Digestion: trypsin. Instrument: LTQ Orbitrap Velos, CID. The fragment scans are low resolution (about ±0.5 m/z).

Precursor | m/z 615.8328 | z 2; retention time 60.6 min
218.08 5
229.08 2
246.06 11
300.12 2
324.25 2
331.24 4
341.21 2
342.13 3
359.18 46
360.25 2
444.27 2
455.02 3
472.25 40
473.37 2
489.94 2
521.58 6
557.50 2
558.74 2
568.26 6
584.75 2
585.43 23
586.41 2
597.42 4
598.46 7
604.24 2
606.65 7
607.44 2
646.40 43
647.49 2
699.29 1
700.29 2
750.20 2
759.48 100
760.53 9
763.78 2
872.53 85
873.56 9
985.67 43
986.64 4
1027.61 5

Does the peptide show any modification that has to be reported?
Nope.

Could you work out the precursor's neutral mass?
1229.651 Da, found by subtracting 1.00728 from the m/z and multiplying the difference by 2.

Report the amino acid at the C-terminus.
Lysine [K].

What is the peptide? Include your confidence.
NMLILPDMVGK
Confidence: almost certain

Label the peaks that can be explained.
m/z 218.08: a2
m/z 229.08: b2-NH3
m/z 246.06: b2
m/z 331.24: a3
m/z 341.21: b3-H2O
m/z 342.13: b3-NH3
m/z 359.18: b3
m/z 360.25: b3+i
m/z 444.27: a4
m/z 472.25: b4
m/z 473.37: b4+i
m/z 557.50: a5
m/z 568.26: b5-NH3
m/z 585.43: b5
m/z 586.41: b5+i
m/z 646.40: y6
m/z 647.49: y6+i
m/z 759.48: y7
m/z 760.53: y7+i
m/z 872.53: y8
m/z 873.56: y8+i
m/z 985.67: y9
m/z 986.64: y9+i
m/z 1027.61: b9

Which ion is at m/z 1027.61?
What appears at m/z 1027.61 is b9, namely the first 9 residues (NMLILPDMV), charge 1+.

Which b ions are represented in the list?
b2, b3, b4, b5 and b9.

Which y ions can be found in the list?
y6, y7, y8 and y9.